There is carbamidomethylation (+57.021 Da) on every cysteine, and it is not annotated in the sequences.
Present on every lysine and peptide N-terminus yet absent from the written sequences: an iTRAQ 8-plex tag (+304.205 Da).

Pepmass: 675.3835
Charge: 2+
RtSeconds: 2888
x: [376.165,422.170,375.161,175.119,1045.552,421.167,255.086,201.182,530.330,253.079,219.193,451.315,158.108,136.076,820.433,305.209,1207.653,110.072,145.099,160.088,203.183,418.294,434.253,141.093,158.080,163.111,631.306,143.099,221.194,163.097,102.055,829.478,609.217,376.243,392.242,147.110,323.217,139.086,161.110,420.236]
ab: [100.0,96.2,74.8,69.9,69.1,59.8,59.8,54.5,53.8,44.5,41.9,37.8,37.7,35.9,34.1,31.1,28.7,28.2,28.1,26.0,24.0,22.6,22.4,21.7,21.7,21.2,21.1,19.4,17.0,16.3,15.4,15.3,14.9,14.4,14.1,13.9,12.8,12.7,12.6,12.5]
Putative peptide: SELADLLER - high
PTMs: only the fixed ones; Formula: C51[13C]7H100N15[15N]O20; Theoretical neutral mass: 1348.7505 Da; Mass error: +1.4 ppm; Explained intensity: 15%; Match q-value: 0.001; Measured neutral mass: 1348.752 Da
Annotated peaks: 175.119 (y1), 530.330 (y4), 820.433 (b5), 102.055 (E immonium), 829.478 (y7), 392.242 (b1)

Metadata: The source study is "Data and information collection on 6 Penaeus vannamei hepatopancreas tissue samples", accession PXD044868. Taxon: Penaeus vannamei. The protease here was trypsin. The data come from Q Exactive HF.